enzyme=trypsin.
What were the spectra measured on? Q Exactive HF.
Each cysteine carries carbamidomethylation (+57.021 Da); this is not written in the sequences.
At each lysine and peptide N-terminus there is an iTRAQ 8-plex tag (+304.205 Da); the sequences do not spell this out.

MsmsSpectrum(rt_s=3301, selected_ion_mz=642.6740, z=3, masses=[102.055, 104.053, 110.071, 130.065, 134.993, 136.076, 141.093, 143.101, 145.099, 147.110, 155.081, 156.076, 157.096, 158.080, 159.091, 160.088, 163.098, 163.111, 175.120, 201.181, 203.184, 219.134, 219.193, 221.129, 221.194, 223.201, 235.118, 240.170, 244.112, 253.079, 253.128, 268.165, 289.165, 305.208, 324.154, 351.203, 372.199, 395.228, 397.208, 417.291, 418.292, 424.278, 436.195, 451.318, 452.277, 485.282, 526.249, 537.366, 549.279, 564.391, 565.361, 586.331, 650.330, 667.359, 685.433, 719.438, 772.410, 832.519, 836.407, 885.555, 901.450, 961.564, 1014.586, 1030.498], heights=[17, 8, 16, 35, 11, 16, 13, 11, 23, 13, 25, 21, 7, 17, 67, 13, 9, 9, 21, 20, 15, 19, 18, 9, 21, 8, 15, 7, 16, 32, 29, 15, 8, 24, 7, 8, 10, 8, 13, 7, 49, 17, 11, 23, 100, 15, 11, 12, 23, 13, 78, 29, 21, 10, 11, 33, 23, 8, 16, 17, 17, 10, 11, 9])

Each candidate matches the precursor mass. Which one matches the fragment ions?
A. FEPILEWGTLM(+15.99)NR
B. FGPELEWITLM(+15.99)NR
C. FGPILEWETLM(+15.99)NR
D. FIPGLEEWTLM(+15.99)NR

The answer is D. How many b and y ions does each candidate match? 6 for A, 6 for B, 9 for C and 11 for D.

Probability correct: 0.99
Ions assigned:
* 102.06 = imm. E
* 104.05 = imm. M
* 159.09 = imm. W
* 175.12 = y1
* 268.17 = int(IPG)
* 289.17 = y2
* 372.20 = y3-CH4SO
* 397.21 = int(PGLE)
* 424.28 = a1
* 436.20 = y3
* 452.28 = b1
* 485.28 = y4-CH4SO
* 526.25 = int(PGLEE)
* 537.37 = a2
* 549.28 = y4
* 565.36 = b2
* 586.33 = y5-CH4SO
* 650.33 = y5
* 719.44 = b4
* 772.41 = y6-CH4SO
* 832.52 = b5
* 836.41 = y6
* 901.45 = y7-CH4SO
* 961.56 = b6
* 1030.50 = y8-CH4SO